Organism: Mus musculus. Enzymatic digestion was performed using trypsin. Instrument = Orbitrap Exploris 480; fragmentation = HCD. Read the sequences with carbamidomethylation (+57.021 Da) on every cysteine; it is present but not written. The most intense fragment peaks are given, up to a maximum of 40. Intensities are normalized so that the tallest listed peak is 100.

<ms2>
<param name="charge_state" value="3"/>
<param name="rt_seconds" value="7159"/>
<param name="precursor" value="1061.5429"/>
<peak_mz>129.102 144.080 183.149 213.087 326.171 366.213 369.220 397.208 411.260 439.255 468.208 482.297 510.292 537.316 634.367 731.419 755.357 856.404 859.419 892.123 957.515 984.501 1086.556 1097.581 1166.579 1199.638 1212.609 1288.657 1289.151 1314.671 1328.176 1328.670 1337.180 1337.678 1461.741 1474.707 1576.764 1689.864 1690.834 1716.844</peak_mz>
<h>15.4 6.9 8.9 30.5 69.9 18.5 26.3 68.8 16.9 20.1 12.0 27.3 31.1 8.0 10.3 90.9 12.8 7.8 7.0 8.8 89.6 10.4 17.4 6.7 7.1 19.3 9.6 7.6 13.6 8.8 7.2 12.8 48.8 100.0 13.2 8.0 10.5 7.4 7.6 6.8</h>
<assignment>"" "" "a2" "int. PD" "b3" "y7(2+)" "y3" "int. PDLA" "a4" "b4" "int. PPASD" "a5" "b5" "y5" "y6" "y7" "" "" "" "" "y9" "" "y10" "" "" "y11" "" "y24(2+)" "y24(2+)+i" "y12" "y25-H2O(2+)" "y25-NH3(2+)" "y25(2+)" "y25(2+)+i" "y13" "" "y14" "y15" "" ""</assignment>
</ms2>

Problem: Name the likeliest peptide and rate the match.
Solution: IPDLAPPASDSTVTKLDFDLEPEPPPAPPR
Certainty: 0.99
Close rivals: none